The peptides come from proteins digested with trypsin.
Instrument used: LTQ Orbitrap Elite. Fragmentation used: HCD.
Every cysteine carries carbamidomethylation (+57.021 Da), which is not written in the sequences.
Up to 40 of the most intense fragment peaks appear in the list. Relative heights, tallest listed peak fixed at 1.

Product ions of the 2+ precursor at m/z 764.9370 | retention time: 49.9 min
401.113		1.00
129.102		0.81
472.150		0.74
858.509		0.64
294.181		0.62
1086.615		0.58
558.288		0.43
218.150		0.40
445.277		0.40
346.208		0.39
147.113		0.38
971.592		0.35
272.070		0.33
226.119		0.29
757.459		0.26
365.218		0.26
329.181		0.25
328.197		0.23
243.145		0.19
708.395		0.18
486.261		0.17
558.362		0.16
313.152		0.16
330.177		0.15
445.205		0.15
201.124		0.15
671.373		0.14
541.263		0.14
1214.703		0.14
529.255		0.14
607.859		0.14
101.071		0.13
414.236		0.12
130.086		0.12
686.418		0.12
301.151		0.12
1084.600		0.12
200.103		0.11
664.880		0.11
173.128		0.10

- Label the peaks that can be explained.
  m/z 147.113: y1
m/z 218.150: y2
m/z 346.208: y3
m/z 445.277: y4
m/z 558.362: y5
m/z 686.418: y6
m/z 757.459: y7
m/z 858.509: y8
m/z 971.592: y9
m/z 1086.615: y10
m/z 1214.703: y11
m/z 607.859: y11++
m/z 664.880: y12++
m/z 708.395: y13++
m/z 201.124: b2
m/z 558.288: b5
m/z 671.373: b6
m/z 486.261: b9++
m/z 1084.600: b10
m/z 129.102: y1-H2O
m/z 130.086: y1-NH3
m/z 328.197: y3-H2O
m/z 329.181: y3-NH3
m/z 541.263: b5-NH3
m/z 173.128: a2
m/z 200.103: int. AQ
m/z 243.145: int. NK
m/z 301.151: int. TAQ
m/z 330.177: int. SNK
m/z 414.236: int. ITAQ
m/z 445.205: int. SNKD
m/z 101.071: Q immonium

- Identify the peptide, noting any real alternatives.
  #1 ISNKDITAQIVQAK (prob. 0.99)

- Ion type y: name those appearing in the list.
  y1, y2, y3, y4, y5, y6, y7, y8, y9, y10, y11, y12 and y13.

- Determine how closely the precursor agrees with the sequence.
  The theoretical m/z is 764.9383, which gives an error of -1.7 ppm.

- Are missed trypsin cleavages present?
  Missed cleavage count: 1; located after K4.

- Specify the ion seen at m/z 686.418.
  The annotation at m/z 686.418 is y6, which stands for the last 6 residues (QIVQAK), charge 1+.